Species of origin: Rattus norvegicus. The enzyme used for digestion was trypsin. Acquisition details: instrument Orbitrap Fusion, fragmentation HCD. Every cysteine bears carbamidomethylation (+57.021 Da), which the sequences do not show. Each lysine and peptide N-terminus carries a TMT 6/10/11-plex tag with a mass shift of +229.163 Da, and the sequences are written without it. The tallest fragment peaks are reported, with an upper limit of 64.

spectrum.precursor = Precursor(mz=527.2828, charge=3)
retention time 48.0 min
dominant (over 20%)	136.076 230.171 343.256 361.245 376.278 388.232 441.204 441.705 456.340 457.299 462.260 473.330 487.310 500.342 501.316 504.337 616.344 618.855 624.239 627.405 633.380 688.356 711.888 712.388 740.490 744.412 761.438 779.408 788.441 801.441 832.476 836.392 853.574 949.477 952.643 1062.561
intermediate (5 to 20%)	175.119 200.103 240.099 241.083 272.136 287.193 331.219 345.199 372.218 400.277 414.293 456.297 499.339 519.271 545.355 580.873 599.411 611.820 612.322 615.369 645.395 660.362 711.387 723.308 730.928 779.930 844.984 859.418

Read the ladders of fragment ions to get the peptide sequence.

The precursor ion at m/z 527.2828 carries charge 3+, so its neutral mass is 1578.827 Da.

y series from the C-terminal end, starting value H2O + H+ (19.018):
y1 175.119: +156.101 = R
y3 388.232: +213.113 = a gap (could be G + R, or N + V, in either order)
y4 501.316: +113.084 = L/I
y5 616.344: +115.028 = D
y6 779.408: +163.064 = Y
Interval from the last y ion to the full peptide (MH+): 800.43 = a gap that this step does not resolve

b series read N-terminus first; origin at a proton (1.007):
b1 331.219: +330.212 = T with the terminal +229.16
b2 462.260: +131.041 = M
b4 688.356: +226.096 = a gap (could be E + P, in either order)
b5 801.441: +113.085 = L/I

From these steps alone: TM[226.096 Da]LYDL[213.113 Da]R. Each L may be isoleucine.

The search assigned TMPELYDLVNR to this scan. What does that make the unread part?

226.096 = PE (calculated 226.095)
213.113 = VN (calculated 213.111)
Peptide mass: 1578.828 Da (calculated).

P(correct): 0.99
Interpreted peaks: 136.076 -> immonium Y, 175.119 -> y1, 230.171 -> cleaved tag, 272.136 -> y2-NH3, 331.219 -> b1, 388.232 -> y3, 462.260 -> b2, 501.316 -> y4, 616.344 -> y5, 660.362 -> a4, 688.356 -> b4, 779.408 -> y6, 801.441 -> b5